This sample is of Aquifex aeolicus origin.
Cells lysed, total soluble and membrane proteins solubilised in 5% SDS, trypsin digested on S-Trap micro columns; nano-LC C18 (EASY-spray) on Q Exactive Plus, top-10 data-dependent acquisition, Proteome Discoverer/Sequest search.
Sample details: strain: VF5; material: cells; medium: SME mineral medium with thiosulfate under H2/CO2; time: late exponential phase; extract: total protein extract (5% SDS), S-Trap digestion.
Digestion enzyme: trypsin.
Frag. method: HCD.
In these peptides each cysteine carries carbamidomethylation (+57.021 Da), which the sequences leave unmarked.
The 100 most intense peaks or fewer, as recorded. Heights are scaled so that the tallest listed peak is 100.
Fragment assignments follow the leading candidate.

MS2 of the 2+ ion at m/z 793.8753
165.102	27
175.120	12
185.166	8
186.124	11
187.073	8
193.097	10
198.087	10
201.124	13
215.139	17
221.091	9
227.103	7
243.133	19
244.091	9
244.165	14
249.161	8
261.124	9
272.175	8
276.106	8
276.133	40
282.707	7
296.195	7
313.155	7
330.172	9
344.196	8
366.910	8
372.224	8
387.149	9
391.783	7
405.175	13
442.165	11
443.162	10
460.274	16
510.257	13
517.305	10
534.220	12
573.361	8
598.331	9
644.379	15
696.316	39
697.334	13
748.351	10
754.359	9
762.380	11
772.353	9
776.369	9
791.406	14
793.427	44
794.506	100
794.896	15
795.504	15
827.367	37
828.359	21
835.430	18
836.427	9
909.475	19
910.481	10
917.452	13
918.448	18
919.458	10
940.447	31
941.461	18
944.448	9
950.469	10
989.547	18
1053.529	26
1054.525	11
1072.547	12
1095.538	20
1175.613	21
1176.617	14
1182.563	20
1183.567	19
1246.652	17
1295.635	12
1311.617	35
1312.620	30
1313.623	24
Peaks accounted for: 510.257 y4, 696.316 y6 +GE, 827.367 y7 +M, 940.447 y8 +I, 1053.529 y9 +L, 1182.563 y10 +E, 276.133 b2 +FQ, 405.175 b3 +E, 534.220 b4 +E, 1311.617 b11, 387.149 int QEE, 1054.525 y9 13C, 1183.567 y10 13C, 1312.620 b11 13C, 1313.623 b11 13C2
Putative IDs:
* FQEELIMGESFEK	high
Mods: none; Calculated monoisotopic mass: 1585.7334 Da; Share of listed intensity explained: 29%; Bonds covered: 8 of 12; Taxon: Aquifex aeolicus